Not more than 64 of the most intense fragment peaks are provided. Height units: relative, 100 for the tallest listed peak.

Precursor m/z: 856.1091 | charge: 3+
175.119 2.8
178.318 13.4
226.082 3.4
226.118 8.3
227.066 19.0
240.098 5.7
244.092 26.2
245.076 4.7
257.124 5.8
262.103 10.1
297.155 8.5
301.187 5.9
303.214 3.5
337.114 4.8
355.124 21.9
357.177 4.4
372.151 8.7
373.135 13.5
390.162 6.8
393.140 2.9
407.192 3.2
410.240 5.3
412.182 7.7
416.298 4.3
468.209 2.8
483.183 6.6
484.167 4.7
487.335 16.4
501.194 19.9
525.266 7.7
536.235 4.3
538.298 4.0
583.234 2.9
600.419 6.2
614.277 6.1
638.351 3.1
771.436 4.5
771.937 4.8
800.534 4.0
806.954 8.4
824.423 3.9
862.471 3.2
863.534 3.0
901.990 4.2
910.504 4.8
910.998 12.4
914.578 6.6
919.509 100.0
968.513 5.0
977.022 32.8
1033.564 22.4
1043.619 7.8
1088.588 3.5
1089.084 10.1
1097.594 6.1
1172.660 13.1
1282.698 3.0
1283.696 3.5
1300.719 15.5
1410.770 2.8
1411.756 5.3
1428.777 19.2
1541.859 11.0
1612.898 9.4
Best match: [+42.0106]-SDQQLDPQALQQEENSLIALRK, 99%
Mods: acetylation on the N-terminus
Precursor error: +0.8 ppm
Explained intensity: 85%
Bonds covered: 17 of 21
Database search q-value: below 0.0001
Measured neutral mass: 2565.305 Da
Peak identities: int(PQ) at 226.12, b2-H2O at 227.07, int(DQ) at 244.09, b2 at 245.08, int(QQ) at 257.12, int(PQA) at 297.16, y2 at 303.21, b3-H2O at 355.12, int(QLD) at 357.18, int(DQQ) at 372.15, b3 at 373.14, int(PQAL) at 410.24, int(DPQA) at 412.18, y3 at 416.30, b4-H2O at 483.18, b4-NH3 at 484.17, y4 at 487.34, b4 at 501.19, int(PQALQ) at 538.30, y5 at 600.42, b5 at 614.28, y13(2+) at 771.44, y13(2+) isotope at 771.94, y7 at 800.53, y14(2+) at 806.95, y15-NH3(2+) at 862.47, y16-H2O(2+) at 910.50, y16-NH3(2+) at 911.00, y8 at 914.58, y16(2+) at 919.51, y17-NH3(2+) at 968.51, y17(2+) at 977.02, y18(2+) at 1033.56, y9 at 1043.62, y19-H2O(2+) at 1088.59, y19-NH3(2+) at 1089.08, y19(2+) at 1097.59, y10 at 1172.66, y11-H2O at 1282.70, y11-NH3 at 1283.70, y11 at 1300.72, y12-H2O at 1410.77, y12-NH3 at 1411.76, y12 at 1428.78, y13 at 1541.86, y14 at 1612.90

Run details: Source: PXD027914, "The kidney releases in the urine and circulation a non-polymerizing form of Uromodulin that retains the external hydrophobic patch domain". Conditions of this sample: organism: Homo sapiens; method: Orbitrap Fusion Lumos, trypsin digest, EThcD. Protein cleavage by trypsin. Fragmentation = HCD.